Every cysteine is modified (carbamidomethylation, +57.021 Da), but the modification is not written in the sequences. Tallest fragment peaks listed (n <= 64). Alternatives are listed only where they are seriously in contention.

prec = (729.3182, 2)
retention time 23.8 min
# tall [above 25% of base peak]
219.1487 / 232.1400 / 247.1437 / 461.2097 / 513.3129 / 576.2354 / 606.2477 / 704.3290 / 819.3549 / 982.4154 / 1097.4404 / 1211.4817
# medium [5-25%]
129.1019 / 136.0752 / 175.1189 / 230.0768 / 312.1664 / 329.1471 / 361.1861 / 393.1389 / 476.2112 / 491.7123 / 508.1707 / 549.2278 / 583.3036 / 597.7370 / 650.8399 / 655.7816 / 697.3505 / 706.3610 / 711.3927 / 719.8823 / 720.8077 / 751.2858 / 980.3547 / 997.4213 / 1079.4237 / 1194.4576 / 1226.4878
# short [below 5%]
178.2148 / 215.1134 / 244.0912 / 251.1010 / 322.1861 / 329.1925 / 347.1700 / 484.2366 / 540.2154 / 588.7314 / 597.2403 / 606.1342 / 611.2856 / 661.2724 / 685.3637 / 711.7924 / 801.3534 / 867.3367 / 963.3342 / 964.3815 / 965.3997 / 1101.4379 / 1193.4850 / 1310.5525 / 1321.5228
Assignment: FVNDYDKDNDGR
Assignment confidence: confident, 99%
Could also be: -
Mods: none
Formula: C61H88N18O24
Theoretical neutral mass: 1456.6219 Da
Cleavages seen: 11 of 11
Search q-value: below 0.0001
Protein match: Reticulocalbin-2 (RCN2, Q14257)
Residues: 235-246
Protein's organism: Homo sapiens
Precursor neutral mass: 1456.622 Da
Order not shown by the fragments: none
Marked peaks:
- Imm-Y, 136.0752
- y1, 175.1189
- y2-NH3, 215.1134
- a2, 219.1487
- int. ND, 230.0768
- y2, 232.1400
- b2, 247.1437
- int. VND, 329.1471
- y3, 347.1700
- b3, 361.1861
- int. NDY, 393.1389
- y4, 461.2097
- b4, 476.2112
- y8^2, 491.7123
- y9-H2O^2, 540.2154
- y9^2, 549.2278
- y5, 576.2354
- y10-H2O^2, 597.2403
- y10-NH3^2, 597.7370
- y10^2, 606.2477
- y11^2, 655.7816
- y6, 704.3290
- p-NH3^2, 720.8077
- y7-H2O, 801.3534
- y7, 819.3549
- y8-NH3, 965.3997
- y8, 982.4154
- b8, 997.4213
- y9-H2O, 1079.4237
- y9, 1097.4404
- y10-H2O, 1193.4850
- y10-NH3, 1194.4576
- y10, 1211.4817
- b10, 1226.4878
- y11, 1310.5525

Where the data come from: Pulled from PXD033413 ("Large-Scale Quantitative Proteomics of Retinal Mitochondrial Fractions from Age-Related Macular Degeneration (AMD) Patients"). Species: Homo sapiens. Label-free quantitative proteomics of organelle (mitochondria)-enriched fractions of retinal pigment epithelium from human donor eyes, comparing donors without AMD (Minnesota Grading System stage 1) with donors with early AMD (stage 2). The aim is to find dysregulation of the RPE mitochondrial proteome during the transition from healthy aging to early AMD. Sample details: material: retinal pigment epithelium, organelle-enriched fraction; clinical group: no AMD (Minnesota Grading System stage 1). Proteins were digested with trypsin. The peptides were measured on Orbitrap Fusion Lumos.